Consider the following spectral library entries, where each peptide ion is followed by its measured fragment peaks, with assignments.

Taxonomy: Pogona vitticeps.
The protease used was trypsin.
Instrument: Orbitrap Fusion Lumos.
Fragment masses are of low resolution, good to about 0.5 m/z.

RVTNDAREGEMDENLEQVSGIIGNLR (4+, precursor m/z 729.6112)
240.2[32]
258.1[34]
402.3[23] <y3>
459.3[256] <y4>
519.9[43]
540.0[42]
555.5[25]
562.9[24]
565.1[70]
571.5[26]
572.4[308] <y5>
577.9[112] <b15^3>
586.4[103] <b5>
603.5[24]
615.0[82] <b16-H2O^3 or b16-NH3^3>
621.0[79]
630.5[126] <b11^2>
651.5[25]
657.6[54]
663.5[25]
675.8[27]
685.5[99] <y6>
687.8[130] <b12^2>
688.5[137]
691.3[25]
696.7[105] <b18^3>
711.4[31]
721.1[24]
725.4[72]
738.5[33]
742.5[396] <y7>
744.7[26]
752.5[245] <b13^2>
761.0[24]
795.5[32] <b7-H2O>
800.6[52]
809.6[985] <b14^2>
829.6[759] <y8>
843.5[24]
852.1[151]
857.5[59]
866.1[639] <b15^2>
916.7[63]
921.8[62]
928.6[247] <y9>
930.7[966] <b16^2>
972.5[35]
980.7[84]
985.7[75]
994.7[999] <b17^2>
1029.8[32]
1030.7[60]
1039.6[30]
1044.2[156] <b18^2>
1056.6[185] <y10>
1087.6[37] <b19^2>
1101.7[33]
1107.2[53]
1116.2[413] <b20^2>
1159.2[35]
1167.7[23] <y11-H2O>
1172.7[117] <b21^2>
1185.7[70] <y11>
1274.6[24]
Estimated confidence: high

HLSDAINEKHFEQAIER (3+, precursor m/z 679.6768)
175.2[117] <y1>
223.3[326] <a2>
251.2[325] <b2>
515.4[287] <y8^2>
524.4[115] <b5>
526.3[97]
564.5[127] <b10-H2O^2>
579.5[104] <y9^2>
591.4[96]
616.4[205] <y5>
625.2[251]
630.2[100]
634.6[102]
637.3[133] <b6>
647.1[303] <b11^2>
654.5[94]
670.5[92]
673.6[291]
675.6[122]
700.8[151] <y11^2>
711.6[100] <b12^2>
718.5[89]
722.3[94]
725.3[107]
730.5[380]
738.6[90]
741.4[114]
745.5[339] <y6>
747.6[89]
751.5[132] <b7>
754.6[92]
757.6[138] <y12^2>
769.2[98]
782.7[117]
793.0[211] <y13^2>
823.7[108]
829.6[353]
839.6[104]
850.6[153] <y14^2>
853.5[99]
856.5[100]
865.7[92]
875.6[90]
877.6[194]
880.6[145] <b8>
885.6[192]
892.6[693] <y7>
893.8[999] <y15^2>
897.5[117]
900.7[112]
910.4[97]
913.5[123]
928.5[182]
931.6[116]
941.7[157]
950.7[510] <y16^2>
990.5[129]
996.6[93]
1008.5[133] <b9>
1029.5[740] <y8>
1157.6[197] <y9>
1255.7[118]
1286.6[103] <y10>
1400.7[194] <y11>
Estimated confidence: high

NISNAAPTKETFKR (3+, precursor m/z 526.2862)
155.1[16]
175.2[17] <y1>
183.2[23]
200.2[242] <a2>
202.1[17]
228.2[55] <b2>
273.1[56]
327.2[12]
344.2[22]
396.4[10]
450.4[14]
472.5[14]
485.8[10]
486.6[11]
488.5[14]
491.8[35]
495.5[16]
500.6[21]
503.9[132] <y8^2>
509.2[24]
514.9[34]
517.5[14]
520.7[33]
539.5[87] <y9^2>
551.4[19]
574.9[61] <y10^2>
615.1[10]
623.5[17]
632.1[98] <y11^2>
637.1[16]
658.1[24]
666.7[73]
667.5[24]
675.6[999] <y12^2>
680.5[66] <y5>
688.0[17]
728.1[45]
732.2[34] <y13^2>
737.1[237]
808.5[20] <y6>
909.5[21] <y7>
988.6[11]
1006.6[264] <y8>
1077.6[35] <y9>
1148.7[19] <y10>
1175.6[15]
Estimated confidence: high

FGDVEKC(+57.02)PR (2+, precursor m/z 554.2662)
175.3[23] <y1>
177.2[38] <a2>
187.3[49] <b2-H2O>
205.3[90] <b2>
215.3[20]
229.3[23]
240.3[30]
248.3[25]
255.2[20] <y2-NH3>
258.3[14]
272.3[148] <y2>
280.8[20]
320.2[466] <b3>
336.5[36]
345.4[53] <y5^2>
373.3[20]
376.7[11]
386.3[14]
391.3[210] <a4>
395.0[293] <y6^2>
401.3[38] <b4-H2O>
404.3[17]
415.4[15]
419.4[68] <b4>
431.3[34]
432.3[302] <y3>
444.0[26]
449.3[27]
452.5[414] <y7^2>
471.9[30]
481.0[885] <y8^2>
503.3[19]
520.3[40] <a5>
530.4[22] <b5-H2O>
536.8[38]
543.4[19]
545.3[70]
546.0[117]
548.4[107] <b5>
560.3[557] <y4>
655.6[11]
671.4[64] <y5-H2O>
672.4[21]
675.3[35]
676.4[13]
689.4[999] <y5>
699.3[15]
727.4[21]
765.9[14]
766.6[22]
771.5[17]
788.4[361] <y6>
818.4[24] <b7-H2O>
836.4[77] <b7>
885.5[16]
886.5[32] <y7-NH3>
903.5[316] <y7>
929.4[14]
933.5[11] <b8>
942.5[53] <y8-H2O>
943.5[13]
951.5[14]
960.5[375] <y8>
970.5[19]
Estimated confidence: high